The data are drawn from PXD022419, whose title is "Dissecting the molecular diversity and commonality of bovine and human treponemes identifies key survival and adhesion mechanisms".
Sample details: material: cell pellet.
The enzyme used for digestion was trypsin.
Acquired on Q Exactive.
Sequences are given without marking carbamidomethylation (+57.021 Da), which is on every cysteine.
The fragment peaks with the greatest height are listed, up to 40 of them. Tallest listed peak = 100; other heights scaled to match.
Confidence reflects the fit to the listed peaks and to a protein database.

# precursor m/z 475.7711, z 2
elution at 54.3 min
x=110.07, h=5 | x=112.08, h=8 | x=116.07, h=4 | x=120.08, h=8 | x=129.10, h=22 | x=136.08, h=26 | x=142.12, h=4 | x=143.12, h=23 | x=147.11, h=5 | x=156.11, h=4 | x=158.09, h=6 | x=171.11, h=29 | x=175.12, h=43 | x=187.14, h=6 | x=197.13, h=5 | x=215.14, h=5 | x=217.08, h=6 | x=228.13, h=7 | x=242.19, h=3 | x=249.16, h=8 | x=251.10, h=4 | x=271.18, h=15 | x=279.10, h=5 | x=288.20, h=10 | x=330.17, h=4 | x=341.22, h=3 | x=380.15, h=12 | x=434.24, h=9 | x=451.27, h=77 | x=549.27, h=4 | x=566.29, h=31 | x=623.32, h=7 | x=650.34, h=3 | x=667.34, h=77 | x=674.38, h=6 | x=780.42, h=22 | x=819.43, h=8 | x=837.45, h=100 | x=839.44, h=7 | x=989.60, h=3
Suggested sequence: LGLTDYIR - 99%
Chemical formula: C43H71N11O13 | Calculated monoisotopic mass: 949.5233 Da | Precursor error: +4.6 ppm | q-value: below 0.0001 | Order taken from the database: none
Marked peaks: [(175.12, "y1"), (288.20, "y2"), (451.27, "y3"), (566.29, "y4"), (667.34, "y5"), (780.42, "y6"), (837.45, "y7"), (171.11, "b2"), (158.09, "y1-NH3"), (271.18, "y2-NH3"), (434.24, "y3-NH3"), (549.27, "y4-NH3"), (819.43, "y7-H2O"), (143.12, "a2"), (187.14, "LT-CO internal"), (197.13, "LT-H2O internal"), (215.14, "LT internal"), (217.08, "TD internal"), (251.10, "DY-CO internal"), (279.10, "DY internal"), (330.17, "LTD internal"), (380.15, "TDY internal"), (136.08, "imm Y")]